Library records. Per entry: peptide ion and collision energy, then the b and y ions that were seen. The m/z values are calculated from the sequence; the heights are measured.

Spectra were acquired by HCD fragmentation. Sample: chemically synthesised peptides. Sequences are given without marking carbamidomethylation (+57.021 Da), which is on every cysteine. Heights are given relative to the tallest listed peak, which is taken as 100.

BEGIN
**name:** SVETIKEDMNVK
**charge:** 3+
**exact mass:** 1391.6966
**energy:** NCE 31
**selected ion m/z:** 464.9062
147.113   39% (y1)
187.108   48% (b2)
246.181   13% (y2)
316.150   2% (b3)
360.224   7% (y3)
417.198   2% (b4)
432.218   32% (y7^2+)
488.760   18% (y8^2+)
491.265   22% (y4)
530.282   2% (b5)
539.284   28% (y9^2+)
603.805   100% (y10^2+)
606.292   16% (y5)
653.340   9% (y11^2+)
735.334   51% (y6)
863.429   48% (y7)
976.513   9% (y8)
1077.561   2% (y9)
END

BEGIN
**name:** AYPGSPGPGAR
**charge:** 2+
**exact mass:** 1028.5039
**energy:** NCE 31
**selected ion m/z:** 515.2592
175.119   4% (y1)
235.108   5% (b2)
246.156   1% (y2)
321.172   4% (y7^2+)
398.209   100% (y9^2+)
400.230   3% (y4)
457.252   2% (y5)
476.214   1% (b5)
479.741   2% (y10^2+)
554.305   24% (y6)
641.337   6% (y7)
698.358   11% (y8)
795.411   27% (y9)
END

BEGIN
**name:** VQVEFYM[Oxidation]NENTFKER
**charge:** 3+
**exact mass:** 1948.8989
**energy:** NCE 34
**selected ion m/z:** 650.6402
175.119   27% (y1)
228.134   100% (b2)
304.162   20% (y2)
327.203   9% (b3)
340.690   1% (y5^2+)
397.711   2% (y6^2+)
432.257   19% (y3)
456.245   2% (b4)
462.233   3% (y7^2+)
519.254   7% (y8^2+)
579.325   16% (y4)
592.772   17% (y9^2+)
674.304   20% (y10^2+)
680.373   16% (y5)
747.838   16% (y11^2+)
794.416   32% (y6)
812.359   7% (y12^2+)
861.893   8% (y13^2+)
923.458   17% (y7)
1037.501   36% (y8)
1184.536   12% (y9)
1347.600   5% (y10)
1494.668   3% (y11)
END

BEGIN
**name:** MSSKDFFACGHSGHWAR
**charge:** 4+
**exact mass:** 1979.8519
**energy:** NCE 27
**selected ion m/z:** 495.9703
175.119   4% (y1)
216.621   1% (y3^2+)
219.080   5% (b2)
246.156   4% (y2)
284.140   1% (y7^3+)
285.151   2% (y4^2+)
313.662   1% (y5^2+)
348.655   1% (b6^2+)
356.491   5% (y9^3+)
357.178   2% (y6^2+)
380.170   5% (y10^3+)
422.189   1% (b7^2+)
425.707   10% (y7^2+)
429.193   2% (y11^3+)
432.235   8% (y3)
434.207   1% (b4)
454.218   16% (y8^2+)
457.707   1% (b8^2+)
478.216   2% (y12^3+)
516.558   1% (y13^3+)
517.215   1% (b14^3+)
534.233   36% (y9^2+)
549.234   2% (b5)
559.256   12% (y14^3+)
569.294   2% (y4)
569.752   50% (y10^2+)
588.267   20% (y15^3+)
617.278   100% (y16^3+)
626.316   8% (y5)
643.286   15% (y11^2+)
696.302   10% (b6)
713.348   13% (y6)
716.820   12% (y12^2+)
774.333   26% (y13^2+)
775.319   9% (b14^2+)
838.381   5% (y14^2+)
843.371   4% (b7)
850.407   2% (y7)
907.428   3% (y8)
914.408   2% (b8)
1067.459   1% (y9)
1138.496   1% (y10)
END

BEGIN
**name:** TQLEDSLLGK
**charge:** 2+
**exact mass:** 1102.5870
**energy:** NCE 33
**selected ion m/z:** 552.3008
147.113   24% (y1)
204.134   33% (y2)
230.114   97% (b2)
317.218   21% (y3)
343.198   10% (b3)
430.302   7% (y4)
517.334   14% (y5)
632.361   19% (y6)
761.404   42% (y7)
874.488   100% (y8)
900.467   5% (b8)
END

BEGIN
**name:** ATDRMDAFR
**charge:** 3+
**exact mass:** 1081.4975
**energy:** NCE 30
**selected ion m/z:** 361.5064
173.092   6% (b2)
175.119   33% (y1)
222.614   1% (b4^2+)
322.187   10% (y2)
345.647   1% (b6^2+)
393.224   40% (y3)
398.200   50% (y6^2+)
444.220   2% (b4)
455.714   68% (y7^2+)
506.237   100% (y8^2+)
508.251   19% (y4)
639.292   19% (y5)
690.288   9% (b6)
END

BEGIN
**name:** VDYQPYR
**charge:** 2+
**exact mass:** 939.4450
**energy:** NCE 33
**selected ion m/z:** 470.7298
175.119   27% (y1)
215.103   22% (b2)
282.150   1% (y4^2+)
338.182   5% (y2)
363.682   3% (y5^2+)
378.166   6% (b3)
435.235   100% (y3)
563.294   18% (y4)
726.357   46% (y5)
841.384   37% (y6)
END

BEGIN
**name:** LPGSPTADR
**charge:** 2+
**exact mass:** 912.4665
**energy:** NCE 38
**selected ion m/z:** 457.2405
175.119   59% (y1)
211.144   9% (b2)
268.166   3% (b3)
290.146   4% (y2)
355.198   4% (b4)
361.183   6% (y3)
400.698   33% (y8^2+)
462.231   14% (y4)
559.283   71% (y5)
646.315   25% (y6)
703.337   100% (y7)
800.390   27% (y8)
END

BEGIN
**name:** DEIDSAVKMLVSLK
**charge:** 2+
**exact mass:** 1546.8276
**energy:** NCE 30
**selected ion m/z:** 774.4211
147.113   36% (y1)
245.077   100% (b2)
260.197   22% (y2)
347.229   44% (y3)
358.161   20% (b3)
446.297   16% (y4)
473.188   15% (b4)
494.815   1% (y9^2+)
538.331   41% (y10^2+)
559.381   10% (y5)
560.220   6% (b5)
595.844   41% (y11^2+)
631.257   14% (b6)
652.386   68% (y12^2+)
690.422   27% (y6)
716.908   21% (y13^2+)
730.325   14% (b7)
818.517   42% (y7)
917.585   41% (y8)
988.622   26% (y9)
1075.654   32% (y10)
1102.545   12% (b10)
1190.681   61% (y11)
1201.613   11% (b11)
1288.645   9% (b12)
1303.765   13% (y12)
1401.729   5% (b13)
END

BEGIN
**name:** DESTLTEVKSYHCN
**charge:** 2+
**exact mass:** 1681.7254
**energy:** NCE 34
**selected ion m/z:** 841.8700
133.061   5% (y1)
245.077   100% (b2)
293.091   57% (y2)
332.109   22% (b3)
430.150   69% (y3)
433.157   12% (b4)
454.208   2% (y7^2+)
546.241   7% (b5)
569.253   10% (y9^2+)
593.214   15% (y4)
625.795   7% (y10^2+)
647.288   7% (b6)
680.246   41% (y5)
695.828   6% (b12^2+)
719.835   8% (y12^2+)
775.843   4% (b13^2+)
784.357   3% (y13^2+)
808.341   43% (y6)
907.409   28% (y7)
1036.452   21% (y8)
1090.526   5% (b10)
1137.499   41% (y9)
1250.583   10% (y10)
1253.590   3% (b11)
1351.631   4% (y11)
1438.663   3% (y12)
END